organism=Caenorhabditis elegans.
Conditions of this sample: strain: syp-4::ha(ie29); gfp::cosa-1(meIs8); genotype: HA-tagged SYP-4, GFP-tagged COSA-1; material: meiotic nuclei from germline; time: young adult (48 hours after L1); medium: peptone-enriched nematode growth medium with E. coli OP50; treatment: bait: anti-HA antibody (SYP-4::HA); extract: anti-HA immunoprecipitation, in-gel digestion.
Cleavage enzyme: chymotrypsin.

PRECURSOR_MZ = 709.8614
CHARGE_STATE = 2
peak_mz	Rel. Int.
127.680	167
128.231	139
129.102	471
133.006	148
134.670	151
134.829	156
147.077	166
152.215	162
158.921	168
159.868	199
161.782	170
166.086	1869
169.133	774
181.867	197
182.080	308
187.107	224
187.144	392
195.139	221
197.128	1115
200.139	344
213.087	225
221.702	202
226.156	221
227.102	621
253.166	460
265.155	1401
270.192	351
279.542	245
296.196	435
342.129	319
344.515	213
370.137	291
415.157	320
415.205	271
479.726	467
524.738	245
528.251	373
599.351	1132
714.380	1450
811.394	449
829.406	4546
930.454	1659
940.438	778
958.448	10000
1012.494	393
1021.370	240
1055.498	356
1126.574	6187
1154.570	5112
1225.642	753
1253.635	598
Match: LRTLDDDEPVVF
Conf.: 99%
Also possible: none
Calculated mass: 1417.7089 Da; Precursor mass error: -0.5 ppm; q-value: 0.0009; From protein: CSD domain-containing protein (cey-4, G5EDV3); Neutral mass: 1417.708 Da; Order not shown by the fragments: L1-R2, T3-D5
Ion assignments:
- 166.086: y1
- 169.133: internal PV-CO
- 197.128: internal PV
- 227.102: internal EP
- 253.166: b2-NH3
- 265.155: y2
- 270.192: b2
- 296.196: internal PVV
- 342.129: internal DEP
- 415.205: b7++
- 479.726: b8++
- 528.251: b9++
- 599.351: b5
- 714.380: b6
- 811.394: b7-H2O
- 829.406: b7
- 930.454: a8
- 940.438: b8-H2O
- 958.448: b8
- 1055.498: b9
- 1126.574: a10
- 1154.570: b10
- 1225.642: a11
- 1253.635: b11